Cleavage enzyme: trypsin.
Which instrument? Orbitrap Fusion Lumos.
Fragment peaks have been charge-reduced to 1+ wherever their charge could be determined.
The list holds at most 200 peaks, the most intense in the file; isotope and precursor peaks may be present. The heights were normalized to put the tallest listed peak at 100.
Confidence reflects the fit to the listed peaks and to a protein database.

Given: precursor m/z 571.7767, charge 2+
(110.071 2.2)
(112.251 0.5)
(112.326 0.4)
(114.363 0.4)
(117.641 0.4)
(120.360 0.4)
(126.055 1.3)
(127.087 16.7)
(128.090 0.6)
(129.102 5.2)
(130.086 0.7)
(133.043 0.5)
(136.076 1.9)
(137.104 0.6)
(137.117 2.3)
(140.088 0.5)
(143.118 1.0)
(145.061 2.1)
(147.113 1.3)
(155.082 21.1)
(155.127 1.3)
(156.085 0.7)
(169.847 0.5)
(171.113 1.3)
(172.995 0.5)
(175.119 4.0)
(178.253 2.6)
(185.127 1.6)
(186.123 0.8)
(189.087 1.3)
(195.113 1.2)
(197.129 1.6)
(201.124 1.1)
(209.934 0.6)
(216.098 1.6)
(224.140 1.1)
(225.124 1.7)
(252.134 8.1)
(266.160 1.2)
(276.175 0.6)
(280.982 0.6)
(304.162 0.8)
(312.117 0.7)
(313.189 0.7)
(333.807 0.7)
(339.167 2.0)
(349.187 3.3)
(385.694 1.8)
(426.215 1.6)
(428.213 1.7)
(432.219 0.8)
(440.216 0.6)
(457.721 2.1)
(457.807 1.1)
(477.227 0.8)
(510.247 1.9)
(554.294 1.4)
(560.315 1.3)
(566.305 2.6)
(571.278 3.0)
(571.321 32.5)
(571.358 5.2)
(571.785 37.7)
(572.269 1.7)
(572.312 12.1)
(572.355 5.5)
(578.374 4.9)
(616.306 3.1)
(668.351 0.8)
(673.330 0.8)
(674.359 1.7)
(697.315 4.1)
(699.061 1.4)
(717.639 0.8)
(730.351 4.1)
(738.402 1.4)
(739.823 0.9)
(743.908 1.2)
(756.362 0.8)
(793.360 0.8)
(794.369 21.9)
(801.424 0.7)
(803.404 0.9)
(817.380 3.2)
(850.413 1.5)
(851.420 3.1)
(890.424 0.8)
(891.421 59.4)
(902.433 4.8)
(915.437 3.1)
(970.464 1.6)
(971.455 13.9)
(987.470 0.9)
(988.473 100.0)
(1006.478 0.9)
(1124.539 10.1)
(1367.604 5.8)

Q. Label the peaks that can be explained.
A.
ion	m/z
y1 +R[+10.0083]	185.127
y3 +EN	428.213
y6 +PGD	697.315
y7 +P	794.369
y8 +P	891.421
y9 +P	988.473
b2 +GP	155.082
b3 +P	252.134
b4 +P	349.187
y9-H2O	970.464
y9-NH3	971.455
a2	127.087
a3	224.140
int(PP)	195.113
a2 M+1	128.090
b2 M+1	156.085

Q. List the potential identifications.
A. GPPPPPGDENR[+10.0083]
Confidence: almost certain
Could also be: n/a

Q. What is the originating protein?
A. Splicing factor 3B subunit 2 (SF3B2, Q13435), residues 248 to 258.